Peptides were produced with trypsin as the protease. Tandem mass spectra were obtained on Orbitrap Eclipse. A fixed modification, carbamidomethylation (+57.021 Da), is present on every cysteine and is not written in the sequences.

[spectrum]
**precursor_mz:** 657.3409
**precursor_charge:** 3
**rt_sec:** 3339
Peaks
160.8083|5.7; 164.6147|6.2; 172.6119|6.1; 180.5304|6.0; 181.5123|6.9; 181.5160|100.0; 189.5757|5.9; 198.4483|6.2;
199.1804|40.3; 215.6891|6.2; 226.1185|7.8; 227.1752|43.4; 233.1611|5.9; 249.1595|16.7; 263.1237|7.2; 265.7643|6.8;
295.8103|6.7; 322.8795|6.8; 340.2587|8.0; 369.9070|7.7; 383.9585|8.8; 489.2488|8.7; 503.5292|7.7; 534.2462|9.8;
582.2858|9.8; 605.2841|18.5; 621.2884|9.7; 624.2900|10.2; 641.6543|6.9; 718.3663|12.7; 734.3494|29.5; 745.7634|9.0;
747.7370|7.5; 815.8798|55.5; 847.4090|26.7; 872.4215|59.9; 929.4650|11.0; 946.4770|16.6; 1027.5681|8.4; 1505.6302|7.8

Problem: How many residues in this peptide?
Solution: Residues: 16.

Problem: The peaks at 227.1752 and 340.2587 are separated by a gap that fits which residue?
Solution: Between the peaks lies a gap of 113.0835, matching leucine or isoleucine (L/I), for which the residue mass is 113.0841.

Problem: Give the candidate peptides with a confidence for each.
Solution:
1) LLIYDYDKVELANMNR [99%]

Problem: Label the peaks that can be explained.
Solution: 534.2462 (y4) | 605.2841 (y5 +A) | 718.3663 (y6 +L) | 847.4090 (y7 +E) | 946.4770 (y8 +V) | 734.3494 (y12++) | 815.8798 (y13++ +Y) | 872.4215 (y14++ +I) | 227.1752 (b2 +LL) | 340.2587 (b3 +I) | 199.1804 (a2)

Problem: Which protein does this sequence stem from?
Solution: Ubiquitin-like modifier-activating enzyme 5 (CHLRE_13g582350v5, A0A2K3D0H6), residues 155 to 170.

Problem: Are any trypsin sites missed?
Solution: 1, located after K8.

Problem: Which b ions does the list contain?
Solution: b2 and b3.

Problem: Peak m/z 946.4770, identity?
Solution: The peak at m/z 946.4770 belongs to y8, i.e. the last 8 residues (VELANMNR), charge 1+.